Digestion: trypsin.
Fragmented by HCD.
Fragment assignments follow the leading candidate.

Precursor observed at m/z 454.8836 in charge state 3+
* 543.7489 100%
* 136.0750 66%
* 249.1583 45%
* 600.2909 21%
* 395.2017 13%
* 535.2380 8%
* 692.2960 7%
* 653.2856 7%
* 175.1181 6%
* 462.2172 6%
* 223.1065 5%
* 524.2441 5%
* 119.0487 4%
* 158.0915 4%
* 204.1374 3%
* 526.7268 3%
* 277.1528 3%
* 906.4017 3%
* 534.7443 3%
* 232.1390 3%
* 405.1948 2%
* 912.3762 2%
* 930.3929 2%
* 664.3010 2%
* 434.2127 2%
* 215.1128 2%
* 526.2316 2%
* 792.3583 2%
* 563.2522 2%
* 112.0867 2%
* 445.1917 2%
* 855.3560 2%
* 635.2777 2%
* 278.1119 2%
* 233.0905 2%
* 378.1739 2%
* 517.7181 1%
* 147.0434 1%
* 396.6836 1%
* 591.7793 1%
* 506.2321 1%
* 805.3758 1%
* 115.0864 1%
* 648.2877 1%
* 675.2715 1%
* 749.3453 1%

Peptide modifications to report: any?
No, none.

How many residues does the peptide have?
Number of residues: 10.

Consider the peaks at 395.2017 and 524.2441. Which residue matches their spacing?
They sit 129.0424 apart, and that matches glutamate (E) (residue mass 129.0426).

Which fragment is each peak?
175.1181 y1 +R
232.1390 y2 +G
395.2017 y3 +Y
524.2441 y4 +E
653.2856 y5 +E
405.1948 y6^2+ +R
462.2172 y7^2+ +N
543.7489 y8^2+ +Y
600.2909 y9^2+ +I
277.1528 b2 +YI
158.0915 y1-NH3
215.1128 y2-NH3
378.1739 y3-NH3
506.2321 y4-H2O
635.2777 y5-H2O
792.3583 y6-NH3
396.6836 y6-NH3^2+
906.4017 y7-NH3
534.7443 y8-H2O^2+
535.2380 y8-NH3^2+
591.7793 y9-NH3^2+
249.1583 a2
278.1119 int. YN
434.2127 int. YNR
563.2522 int. YNRE
112.0867 imm(R-NH3)
136.0750 imm(Y)

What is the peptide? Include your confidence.
YIYNREEYGR (0.99)